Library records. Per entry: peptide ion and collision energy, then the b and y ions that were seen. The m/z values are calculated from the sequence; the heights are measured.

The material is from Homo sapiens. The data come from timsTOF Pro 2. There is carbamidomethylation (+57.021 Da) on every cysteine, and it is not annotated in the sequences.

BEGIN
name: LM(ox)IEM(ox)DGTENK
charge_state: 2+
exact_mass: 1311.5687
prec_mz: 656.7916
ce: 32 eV
> 261.127|81.2 <b2>
> 261.156|14.6 <y2>
> 374.211|18.5 <b3>
> 390.198|29.2 <y3>
> 491.246|26.1 <y4>
> 503.253|15.4 <b4>
> 548.267|30.0 <y5>
> 650.289|16.5 <b5>
> 663.294|26.5 <y6>
> 765.316|13.1 <b6>
> 810.330|29.2 <y7>
> 822.337|16.9 <b7>
> 939.372|26.1 <y8>
> 1052.427|3.8 <b9>
> 1052.456|100.0 <y9>
> 1166.470|8.1 <b10>
> 1199.492|25.0 <y10>
END

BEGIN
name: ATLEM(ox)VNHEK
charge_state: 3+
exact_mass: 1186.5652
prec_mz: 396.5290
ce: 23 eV
> 387.184|100.0 <y6 2+>
> 413.214|73.0 <y3>
> 508.247|86.5 <y8 2+>
> 558.771|79.8 <y9 2+>
> 626.326|27.0 <y5>
> 773.361|74.2 <y6>
> 902.404|32.6 <y7>
END

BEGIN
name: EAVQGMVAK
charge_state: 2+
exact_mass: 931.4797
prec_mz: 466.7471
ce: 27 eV
> 201.087|32.1 <b2>
> 300.155|39.5 <b3>
> 317.218|12.1 <y3>
> 448.259|31.1 <y4>
> 505.280|100.0 <y5>
> 616.276|25.3 <b6>
> 633.339|94.2 <y6>
> 715.344|37.4 <b7>
> 732.407|96.8 <y7>
> 786.381|5.3 <b8>
> 803.444|35.8 <y8>
END

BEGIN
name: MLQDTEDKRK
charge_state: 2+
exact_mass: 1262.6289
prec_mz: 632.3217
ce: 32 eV
> 303.214|100.0 <y2>
> 488.217|52.6 <b4>
> 546.336|13.4 <y4>
> 589.265|55.7 <b5>
> 675.378|12.4 <y5>
> 776.426|75.2 <y6>
> 891.453|42.3 <y7>
> 1019.512|24.7 <y8>
> 1132.596|48.5 <y9>
END

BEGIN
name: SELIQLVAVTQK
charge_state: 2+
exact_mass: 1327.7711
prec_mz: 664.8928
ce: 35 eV
> 217.082|32.8 <b2>
> 275.171|10.3 <y2>
> 330.166|50.6 <b3>
> 376.219|27.6 <y3>
> 443.250|29.0 <b4>
> 475.287|24.6 <y4>
> 546.325|45.2 <y5>
> 571.309|36.1 <b5>
> 645.393|24.1 <y6>
> 684.393|17.6 <b6>
> 758.477|75.6 <y7>
> 783.461|14.1 <b7>
> 854.498|6.3 <b8>
> 886.536|100.0 <y8>
> 953.567|18.5 <b9>
> 999.620|22.5 <y9>
> 1112.704|8.2 <y10>
END

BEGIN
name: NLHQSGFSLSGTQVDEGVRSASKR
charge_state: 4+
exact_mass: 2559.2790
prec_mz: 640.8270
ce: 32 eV
> 365.193|15.7 <b3>
> 390.246|6.2 <y3>
> 430.757|29.5 <y8 2+>
> 436.206|7.9 <b8 2+>
> 493.252|6.5 <b4>
> 495.278|18.5 <y9 2+>
> 536.265|42.4 <b10 2+>
> 564.775|20.8 <b11 2+>
> 580.284|11.0 <b5>
> 602.326|29.5 <y11 2+>
> 615.299|13.2 <b12 2+>
> 637.305|27.5 <b6>
> 666.355|19.1 <y12 2+>
> 716.879|10.1 <y13 2+>
> 745.390|53.4 <y14 2+>
> 784.374|26.1 <b7>
> 788.906|100.0 <y15 2+>
> 845.448|19.4 <y16 2+>
> 871.406|29.5 <b8>
> 888.964|15.7 <y17 2+>
> 984.490|8.4 <b9>
> 1128.543|13.2 <b11>
END

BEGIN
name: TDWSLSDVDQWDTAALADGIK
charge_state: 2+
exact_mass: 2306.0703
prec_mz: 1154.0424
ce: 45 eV
> 432.245|11.6 <y4>
> 503.282|100.0 <y5>
> 603.277|51.6 <b5>
> 616.366|11.6 <y6>
> 687.404|30.5 <y7>
> 690.309|54.7 <b6>
> 758.441|77.9 <y8>
> 805.336|43.2 <b7>
> 904.405|51.6 <b8>
> 974.515|52.6 <y10>
> 1147.490|43.2 <b10>
> 1333.570|22.1 <b11>
> 1403.680|41.1 <y13>
> 1448.596|67.4 <b12>
> 1617.776|26.3 <y15>
END

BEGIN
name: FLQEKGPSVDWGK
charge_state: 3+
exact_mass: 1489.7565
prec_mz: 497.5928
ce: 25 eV
> 261.160|20.1 <b2>
> 352.192|10.6 <b6 2+>
> 389.218|39.2 <b3>
> 390.214|37.2 <y3>
> 394.701|42.7 <y7 2+>
> 487.259|41.7 <y9 2+>
> 505.241|25.1 <y4>
> 518.261|18.6 <b4>
> 551.780|29.2 <y10 2+>
> 604.309|21.6 <y5>
> 615.809|98.0 <y11 2+>
> 672.351|88.4 <y12 2+>
> 672.833|100.0 <b12 2+>
> 691.341|35.7 <y6>
> 703.377|30.7 <b6>
> 788.394|45.7 <y7>
> 845.415|23.1 <y8>
> 887.462|31.7 <b8>
> 973.510|31.7 <y9>
> 986.531|5.0 <b9>
> 1101.557|24.1 <b10>
> 1102.553|33.7 <y10>
END